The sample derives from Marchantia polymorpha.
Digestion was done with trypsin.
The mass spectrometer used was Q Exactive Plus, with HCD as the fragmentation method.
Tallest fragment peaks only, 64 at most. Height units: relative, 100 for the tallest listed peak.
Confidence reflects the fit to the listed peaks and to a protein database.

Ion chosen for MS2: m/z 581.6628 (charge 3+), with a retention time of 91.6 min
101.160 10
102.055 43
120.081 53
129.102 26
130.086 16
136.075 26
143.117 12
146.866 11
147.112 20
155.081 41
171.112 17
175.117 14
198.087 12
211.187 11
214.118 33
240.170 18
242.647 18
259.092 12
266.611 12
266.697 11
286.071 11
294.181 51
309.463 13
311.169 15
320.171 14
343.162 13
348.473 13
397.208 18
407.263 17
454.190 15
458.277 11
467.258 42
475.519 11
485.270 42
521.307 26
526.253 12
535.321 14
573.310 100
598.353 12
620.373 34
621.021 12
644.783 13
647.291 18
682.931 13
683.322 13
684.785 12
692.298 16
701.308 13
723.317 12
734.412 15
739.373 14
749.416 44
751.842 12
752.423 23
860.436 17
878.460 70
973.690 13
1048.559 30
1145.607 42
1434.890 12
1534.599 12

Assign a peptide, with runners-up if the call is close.
LGVNTIPGIEEVNIFK (prob. 99%)

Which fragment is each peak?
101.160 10 ?
102.055 43 imm(E)
120.081 53 imm(F)
129.102 26 y1-H2O
130.086 16 y1-NH3
136.075 26 ?
143.117 12 a2
146.866 11 ?
147.112 20 y1
155.081 41 int(PG)
171.112 17 b2
175.117 14 ?
198.087 12 ?
211.187 11 ?
214.118 33 int(VN)
240.170 18 ?
242.647 18 ?
259.092 12 int(EE)
266.611 12 ?
266.697 11 ?
286.071 11 ?
294.181 51 y2
309.463 13 ?
311.169 15 ?
320.171 14 ?
343.162 13 int(EVN)
348.473 13 ?
397.208 18 int(PGIE)
407.263 17 y3
454.190 15 ?
458.277 11 ?
467.258 42 b5-H2O
475.519 11 ?
485.270 42 b5
521.307 26 y4
526.253 12 ?
535.321 14 ?
573.310 100 y10++
598.353 12 b6
620.373 34 y5
621.021 12 ?
644.783 13 ?
647.291 18 ?
682.931 13 ?
683.322 13 ?
684.785 12 ?
692.298 16 ?
701.308 13 ?
723.317 12 ?
734.412 15 b8-H2O
739.373 14 ?
749.416 44 y6
751.842 12 ?
752.423 23 b8
860.436 17 ?
878.460 70 y7
973.690 13 ?
1048.559 30 y9
1145.607 42 y10
1434.890 12 ?
1534.599 12 ?

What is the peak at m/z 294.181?
The peak at m/z 294.181 belongs to y2, i.e. the last 2 residues (FK), charge 1+.

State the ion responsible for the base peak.
At m/z 573.310: y10++, corresponding to the last 10 residues (PGIEEVNIFK), charge 2+.

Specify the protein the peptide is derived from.
Nascent polypeptide-associated complex subunit beta (Mp_1g07270, A0AAF6AMH8), residues 46 to 61; number of other genes with the same peptide: 1.

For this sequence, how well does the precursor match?
+2.9 ppm, based on a calculated m/z of 581.6611.